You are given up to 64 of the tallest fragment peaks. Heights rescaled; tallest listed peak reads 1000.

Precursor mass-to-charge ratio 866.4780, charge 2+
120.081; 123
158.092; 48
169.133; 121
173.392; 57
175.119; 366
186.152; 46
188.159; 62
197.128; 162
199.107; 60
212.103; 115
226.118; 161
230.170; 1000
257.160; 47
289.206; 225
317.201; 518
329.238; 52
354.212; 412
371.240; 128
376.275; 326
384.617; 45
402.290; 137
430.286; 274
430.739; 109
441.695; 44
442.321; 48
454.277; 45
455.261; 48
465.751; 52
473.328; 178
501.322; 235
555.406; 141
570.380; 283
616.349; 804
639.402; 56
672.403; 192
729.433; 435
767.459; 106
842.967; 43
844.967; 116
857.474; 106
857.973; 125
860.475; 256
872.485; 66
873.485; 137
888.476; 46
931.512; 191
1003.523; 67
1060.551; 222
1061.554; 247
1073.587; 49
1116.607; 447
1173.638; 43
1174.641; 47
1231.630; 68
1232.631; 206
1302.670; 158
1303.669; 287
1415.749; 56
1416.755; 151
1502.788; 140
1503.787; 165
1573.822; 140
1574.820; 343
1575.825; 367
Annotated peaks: 175.119 y1; 371.240 y3; 672.403 y6; 872.485 y8; 1003.523 y9; 1116.607 y10; 1231.630 y11; 1302.670 y12; 1415.749 y13; 317.201 b1; 430.286 b2; 501.322 b3; 616.349 b4; 729.433 b5; 860.475 b6; 931.512 b7; 1060.551 b8; 1173.638 b9; 158.092 y1-NH3; 257.160 y2-NH3; 354.212 y3-NH3; 454.277 y4-H2O; 455.261 y4-NH3; 289.206 a1; 402.290 a2; 473.328 a3; 857.474 precursor-H2O 2+; 169.133 internal PV-CO; 197.128 internal PV; 199.107 internal TP; 230.170 cleaved tag; 857.973 precursor-H2O 2+ M+1; 1061.554 b8 M+1; 1174.641 b9 M+1
Shortlist:
- [+229.1629]-SLADLMAELSTPVR, 0.99
PTMs: a TMT 6/10/11-plex tag on the N-terminus | Molecular formula: C72[13C]4H131N18[15N]O24S | Calculated mass: 1730.9440 Da | Precursor error: -1.5 ppm | Bonds covered: 11 of 13 | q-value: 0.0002 | From protein: Autophagy protein 5 (Atg5, Q9W3R7) | Measured neutral mass: 1730.941 Da | Order not shown by the fragments: S10-T11, P12-V13

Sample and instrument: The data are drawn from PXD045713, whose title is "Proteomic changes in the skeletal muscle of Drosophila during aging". Origin (species): Drosophila melanogaster. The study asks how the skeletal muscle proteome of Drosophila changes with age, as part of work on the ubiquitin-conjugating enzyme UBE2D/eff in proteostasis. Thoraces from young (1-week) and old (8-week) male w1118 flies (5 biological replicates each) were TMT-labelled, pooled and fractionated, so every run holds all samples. Conditions of this sample: run type: fraction series; strain: w1118; material: thorax (skeletal muscle), male; mixed conditions: age 1 week and 8 weeks; fraction: 10. Digestion of the proteins employed trypsin. Data were collected with HCD fragmentation on Orbitrap Fusion.